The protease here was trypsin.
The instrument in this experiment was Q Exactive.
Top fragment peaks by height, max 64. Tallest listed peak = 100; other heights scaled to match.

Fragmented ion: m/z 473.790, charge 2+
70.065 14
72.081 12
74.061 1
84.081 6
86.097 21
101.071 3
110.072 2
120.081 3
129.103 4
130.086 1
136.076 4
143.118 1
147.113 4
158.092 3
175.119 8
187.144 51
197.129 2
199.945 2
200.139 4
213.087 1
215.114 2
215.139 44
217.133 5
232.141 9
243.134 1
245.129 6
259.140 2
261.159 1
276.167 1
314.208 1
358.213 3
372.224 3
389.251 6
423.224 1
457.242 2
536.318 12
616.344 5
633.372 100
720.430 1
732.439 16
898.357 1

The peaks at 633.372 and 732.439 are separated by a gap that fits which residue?
Peak-to-peak difference 99.067; matches valine (V), residue mass 99.068.

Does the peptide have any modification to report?
No reportable modification.

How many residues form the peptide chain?
Number of residues: 8.

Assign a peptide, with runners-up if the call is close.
{"TLVPFLTR": "very strong"}

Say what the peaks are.
mz,ion
633.372,y5
187.144,a2
215.139,b2
86.097,immonium L/I
732.439,y6
70.065,immonium P
536.318,y4
72.081,immonium V
175.119,y1
245.129,internal PF
389.251,y3
217.133,internal PF-CO
616.344,y5-NH3
372.224,y3-NH3
158.092,y1-NH3
120.081,immonium F
358.213,y6-NH3++
259.140,y2-NH3
197.129,b2-H2O
74.061,a1
261.159,internal FL
276.167,y2
314.208,b3

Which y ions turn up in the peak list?
y1, y2, y3, y4, y5 and y6.